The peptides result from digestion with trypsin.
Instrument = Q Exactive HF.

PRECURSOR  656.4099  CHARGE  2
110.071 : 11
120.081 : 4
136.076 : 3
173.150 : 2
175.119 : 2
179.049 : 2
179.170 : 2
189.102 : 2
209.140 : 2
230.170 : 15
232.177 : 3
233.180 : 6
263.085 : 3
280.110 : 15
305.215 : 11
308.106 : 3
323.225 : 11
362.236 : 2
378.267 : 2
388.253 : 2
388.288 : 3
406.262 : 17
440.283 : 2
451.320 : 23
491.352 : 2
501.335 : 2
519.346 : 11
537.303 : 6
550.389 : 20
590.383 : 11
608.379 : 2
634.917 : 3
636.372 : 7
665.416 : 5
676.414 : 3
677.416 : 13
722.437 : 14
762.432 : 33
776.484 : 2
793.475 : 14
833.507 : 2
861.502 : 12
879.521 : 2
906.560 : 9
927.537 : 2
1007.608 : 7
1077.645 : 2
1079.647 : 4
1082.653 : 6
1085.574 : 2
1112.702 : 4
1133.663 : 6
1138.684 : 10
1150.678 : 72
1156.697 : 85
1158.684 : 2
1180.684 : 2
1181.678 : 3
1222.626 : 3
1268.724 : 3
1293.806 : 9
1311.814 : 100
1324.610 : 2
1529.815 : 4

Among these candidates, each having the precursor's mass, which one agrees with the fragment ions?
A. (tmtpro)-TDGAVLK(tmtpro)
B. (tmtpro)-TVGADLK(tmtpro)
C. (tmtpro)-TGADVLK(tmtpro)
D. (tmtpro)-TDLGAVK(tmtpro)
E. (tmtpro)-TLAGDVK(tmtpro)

E, peptide (tmtpro)-TLAGDVK(tmtpro). How many b and y ions does each candidate match? 4 for A, 4 for B, 4 for C, 6 for D and 11 for E.

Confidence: 0.99
Explained peaks:
305.215 → intact tag
378.267 → a1
406.262 → b1
451.320 → y1
491.352 → a2
501.335 → b2-H2O
519.346 → b2
550.389 → y2
590.383 → b3
665.416 → y3
722.437 → y4
762.432 → b5
793.475 → y5
833.507 → a6
861.502 → b6
906.560 → y6
1311.814 → precursor